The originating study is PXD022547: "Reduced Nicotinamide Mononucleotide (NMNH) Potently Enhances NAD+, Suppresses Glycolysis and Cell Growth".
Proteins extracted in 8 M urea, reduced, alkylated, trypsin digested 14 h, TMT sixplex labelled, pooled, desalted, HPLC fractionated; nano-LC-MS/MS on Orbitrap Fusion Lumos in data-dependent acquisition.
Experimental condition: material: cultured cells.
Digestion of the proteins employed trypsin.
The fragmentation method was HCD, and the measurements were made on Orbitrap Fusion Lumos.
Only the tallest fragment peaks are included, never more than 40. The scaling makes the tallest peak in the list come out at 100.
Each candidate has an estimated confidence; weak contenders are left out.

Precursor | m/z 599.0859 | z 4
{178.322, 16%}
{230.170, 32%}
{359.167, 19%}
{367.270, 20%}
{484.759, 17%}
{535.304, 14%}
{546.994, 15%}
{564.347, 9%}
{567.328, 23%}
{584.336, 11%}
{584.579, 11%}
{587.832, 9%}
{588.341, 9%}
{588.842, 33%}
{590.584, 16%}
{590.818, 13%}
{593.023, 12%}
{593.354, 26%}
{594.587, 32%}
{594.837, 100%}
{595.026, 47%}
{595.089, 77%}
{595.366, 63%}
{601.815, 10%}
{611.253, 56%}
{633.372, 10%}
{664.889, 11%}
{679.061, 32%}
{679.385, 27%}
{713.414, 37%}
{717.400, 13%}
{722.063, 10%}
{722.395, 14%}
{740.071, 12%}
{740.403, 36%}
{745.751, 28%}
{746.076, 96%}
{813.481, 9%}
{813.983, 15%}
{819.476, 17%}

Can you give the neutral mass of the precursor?
The neutral mass is 2392.314 Da, from (m/z − 1.00728) × 4.

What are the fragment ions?
y2++ at 367.270 | y7++ at 664.889 | y8++ at 713.414 | y9+++ at 595.026 | y10+++ at 633.372 | y11+++ at 679.061 | y12+++ at 717.400 | b3 at 359.167 | b5 at 611.253 | b6++ at 484.759 | b8++ at 601.815 | precursor-H2O++++ at 594.587 | cleaved tag at 230.170 | y9+++ M+1 at 595.366

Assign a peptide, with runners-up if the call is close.
SRDHDK[TMT6plex]PHQQSDK[TMT6plex]K[TMT6plex] (confidence 99%)

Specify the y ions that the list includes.
y2, y7, y8, y9, y10, y11 and y12.

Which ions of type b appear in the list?
b3, b5, b6 and b8.